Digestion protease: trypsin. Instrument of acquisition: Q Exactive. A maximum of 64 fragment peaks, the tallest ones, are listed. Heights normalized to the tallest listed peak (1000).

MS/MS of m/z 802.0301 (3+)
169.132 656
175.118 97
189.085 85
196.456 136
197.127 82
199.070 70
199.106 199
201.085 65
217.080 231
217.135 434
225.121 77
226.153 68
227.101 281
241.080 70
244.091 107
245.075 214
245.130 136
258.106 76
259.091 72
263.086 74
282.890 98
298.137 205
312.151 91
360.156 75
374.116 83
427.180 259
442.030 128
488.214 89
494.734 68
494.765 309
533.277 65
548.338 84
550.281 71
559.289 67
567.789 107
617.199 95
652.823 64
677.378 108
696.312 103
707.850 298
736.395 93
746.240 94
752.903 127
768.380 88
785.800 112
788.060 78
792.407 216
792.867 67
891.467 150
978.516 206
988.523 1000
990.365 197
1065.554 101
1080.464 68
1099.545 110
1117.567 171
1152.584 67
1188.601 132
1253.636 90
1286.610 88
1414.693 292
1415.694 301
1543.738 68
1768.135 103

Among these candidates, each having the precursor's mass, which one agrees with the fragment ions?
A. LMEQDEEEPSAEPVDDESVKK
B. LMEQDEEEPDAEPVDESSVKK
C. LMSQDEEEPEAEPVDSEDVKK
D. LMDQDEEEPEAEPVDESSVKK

D, i.e. LMDQDEEEPEAEPVDESSVKK.

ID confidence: high, 99%
Ions assigned:
internal PV-CO 169.132
internal ES-CO 189.085
internal PV 197.127
internal ES-H2O 199.070
internal EP-CO 199.106
internal EA 201.085
internal ES 217.080
a2 217.135
internal EP 227.101
internal EE-H2O 241.080
internal DQ 244.091
internal DE 245.075
b2 245.130
internal EE 259.091
internal PEA 298.137
internal PVD 312.151
b3 360.156
internal DEE 374.116
internal EPEA 427.180
b4 488.214
y9++ 494.765
y5 548.338
y10-H2O++ 550.281
y10++ 559.289
y6 677.378
y13++ 707.850
y7 792.407
y8 891.467
y9 988.523
b8 990.365
y19++ 1080.464
y10-H2O 1099.545
y10 1117.567
y11 1188.601
y13 1414.693
y13 13C 1415.694
y14 1543.738